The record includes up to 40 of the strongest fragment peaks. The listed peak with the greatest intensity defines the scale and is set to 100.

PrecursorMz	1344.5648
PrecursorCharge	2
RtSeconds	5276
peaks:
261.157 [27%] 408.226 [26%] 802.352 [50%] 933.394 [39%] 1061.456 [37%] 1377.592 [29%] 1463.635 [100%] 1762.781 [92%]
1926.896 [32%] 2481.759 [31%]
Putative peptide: ALSDSEC(+57.02)YGLESSDLQMSC(+57.02)FFNK
Probability correct: 90%
Modified residues: carbamidomethylation on C7 and carbamidomethylation on C19
Formula: C113H170N28O42S3
Monoisotopic mass: 2687.1190 Da
Error: -1.5 ppm
Matched intensity: 80%
Bonds covered: 7 of 22
Order taken from the database: A1-Y8, G9-E11, S12-L15, S18-F20, N22-K23
Ions assigned: 261.157 = y2 | 408.226 = y3 | 802.352 = y6 | 933.394 = y7 | 1061.456 = y8 | 1463.635 = y12 | 1762.781 = y15

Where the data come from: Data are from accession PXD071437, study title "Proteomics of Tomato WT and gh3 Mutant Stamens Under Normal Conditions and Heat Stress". The biological material was derived from Solanum lycopersicum. The proteins underwent trypsin digestion. For these measurements the instrument was Q Exactive.